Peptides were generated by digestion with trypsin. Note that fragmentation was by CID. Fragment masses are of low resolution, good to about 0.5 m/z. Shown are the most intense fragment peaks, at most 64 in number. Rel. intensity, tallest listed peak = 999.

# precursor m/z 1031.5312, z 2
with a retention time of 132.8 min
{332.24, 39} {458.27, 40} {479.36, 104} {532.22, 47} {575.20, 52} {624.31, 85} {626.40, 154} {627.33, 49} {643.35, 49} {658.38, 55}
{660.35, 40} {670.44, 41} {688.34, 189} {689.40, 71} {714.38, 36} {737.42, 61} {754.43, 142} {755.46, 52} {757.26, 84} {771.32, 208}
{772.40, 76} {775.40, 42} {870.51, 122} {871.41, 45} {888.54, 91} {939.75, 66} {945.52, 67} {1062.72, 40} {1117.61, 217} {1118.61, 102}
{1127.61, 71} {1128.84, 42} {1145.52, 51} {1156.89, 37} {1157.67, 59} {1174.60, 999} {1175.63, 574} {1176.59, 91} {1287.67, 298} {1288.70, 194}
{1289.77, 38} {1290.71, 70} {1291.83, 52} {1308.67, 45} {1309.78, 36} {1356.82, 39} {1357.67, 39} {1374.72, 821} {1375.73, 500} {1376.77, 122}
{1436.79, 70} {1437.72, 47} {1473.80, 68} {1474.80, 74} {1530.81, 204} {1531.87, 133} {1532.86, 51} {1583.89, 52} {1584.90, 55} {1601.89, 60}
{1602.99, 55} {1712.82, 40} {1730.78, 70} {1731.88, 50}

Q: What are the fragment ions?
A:
332.24	y3
479.36	y4
532.22	b5
626.40	y5
627.33	y5 M+1
660.35	a7
670.44	b7-H2O
688.34	b7
689.40	b7 M+1
754.43	y6
755.46	y6 M+1
757.26	b8-H2O or y14-H2O^2
775.40	b8
870.51	b9-H2O
871.41	b9-H2O M+1
888.54	b9
945.52	b10
1117.61	y9
1118.61	y9 M+1
1127.61	b12-H2O
1145.52	b12
1157.67	y10-NH3
1174.60	y10
1175.63	y10 M+1
1287.67	y11
1288.70	y11 M+1
1290.71	b13-H2O
1291.83	b13-H2O M+1
1308.67	b13
1309.78	b13 M+1
1356.82	y12-H2O
1357.67	y12-NH3
1374.72	y12
1375.73	y12 M+1
1436.79	b14
1437.72	b14 M+1
1473.80	y13
1474.80	y13 M+1
1530.81	y14
1531.87	y14 M+1
1584.90	y15-NH3
1601.89	y15
1602.99	y15 M+1
1712.82	b16-H2O
1730.78	b16

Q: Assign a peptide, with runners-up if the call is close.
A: IAEM[Oxidation]AGVSIGSLYQFFANK [probable]

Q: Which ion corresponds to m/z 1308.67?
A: The signal at m/z 1308.67 is annotated b13: the first 13 residues (IAEMAGVSIGSLY), charge 1+.

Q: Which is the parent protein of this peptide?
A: Transcriptional regulator (AZI87_11210, A0A162G6S9, Bdellovibrio bacteriovorus), residues 53 to 71; number of other genes with the same peptide: 3.

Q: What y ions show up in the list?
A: y3, y4, y5, y6, y9, y10, y11, y12, y13, y14 and y15.